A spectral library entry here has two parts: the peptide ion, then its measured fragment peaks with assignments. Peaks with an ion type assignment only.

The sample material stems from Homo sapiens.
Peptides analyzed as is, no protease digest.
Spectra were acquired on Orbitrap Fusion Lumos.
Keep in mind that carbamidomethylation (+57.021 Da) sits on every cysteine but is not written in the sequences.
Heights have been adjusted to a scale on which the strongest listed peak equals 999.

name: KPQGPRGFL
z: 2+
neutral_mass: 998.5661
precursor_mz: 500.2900
mass_to_charge: [120.081, 132.102, 226.155, 491.284, 646.367, 757.398, 774.425, 871.477, 999.572]
rel: [12, 13, 32, 31, 61, 10, 73, 385, 999]
annotation: ["imm(F)", "y1", "b2", "p-H2O(2+)", "y6", "y7-NH3", "y7", "y8", "p"]
Confidence in the match: 0.99

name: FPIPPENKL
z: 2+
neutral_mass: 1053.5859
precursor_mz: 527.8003
mass_to_charge: [120.081, 132.102, 183.149, 211.144, 217.133, 245.128, 358.213, 566.291, 600.333, 680.361, 697.387, 810.472, 907.525]
rel: [82, 41, 55, 58, 95, 217, 92, 41, 51, 64, 999, 47, 81]
annotation: ["imm(F)", "y1", "PI-CO internal", "PI internal", "a2", "b2", "b3", "PPENK internal", "y5", "y6-NH3", "y6", "y7", "y8"]
Confidence in the match: 0.99

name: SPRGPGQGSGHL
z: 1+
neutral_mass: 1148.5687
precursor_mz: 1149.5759
mass_to_charge: [269.160, 341.192, 398.214, 470.235, 552.289, 655.314, 663.320, 680.350, 752.367, 791.381, 809.389, 864.393, 881.420, 948.463, 965.490, 990.478, 1001.456, 1018.479, 1045.518, 1062.538, 1131.563, 1132.547]
rel: [39, 90, 69, 73, 51, 60, 43, 38, 153, 55, 428, 37, 83, 120, 312, 128, 125, 300, 51, 81, 536, 999]
annotation: ["y2", "b3", "b4", "y5", "b6", "y7", "b7-NH3", "b7", "y8", "y9-H2O", "y9", "b10-NH3", "b10", "y10-NH3", "y10", "a11", "b11-NH3", "b11", "y11-NH3", "y11", "p-H2O", "p-NH3"]
Confidence in the match: 0.99

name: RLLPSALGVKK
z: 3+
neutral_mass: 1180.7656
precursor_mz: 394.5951
mass_to_charge: [129.102, 147.113, 270.192, 275.207, 355.280, 383.275, 431.297, 544.380, 549.349, 567.360, 610.404, 615.417, 638.397, 702.452]
rel: [728, 126, 317, 303, 217, 999, 766, 579, 452, 481, 443, 152, 743, 279]
annotation: ["y1-H2O", "y1", "b2", "y2", "a3", "b3", "y4", "y5", "b5-H2O", "b5", "a6", "y6", "b6", "y7"]
Confidence in the match: 0.99

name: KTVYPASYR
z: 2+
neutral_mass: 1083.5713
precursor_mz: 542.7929
mass_to_charge: [173.129, 201.123, 230.150, 329.217, 464.284, 492.281, 534.283, 576.276, 593.303, 756.366, 855.435, 956.482]
rel: [107, 52, 74, 58, 42, 85, 46, 40, 709, 562, 815, 999]
annotation: ["TV-CO internal", "TV internal", "b2", "b3", "a4", "b4", "p-NH3(2+)", "y5-NH3", "y5", "y6", "y7", "y8"]
Confidence in the match: 0.99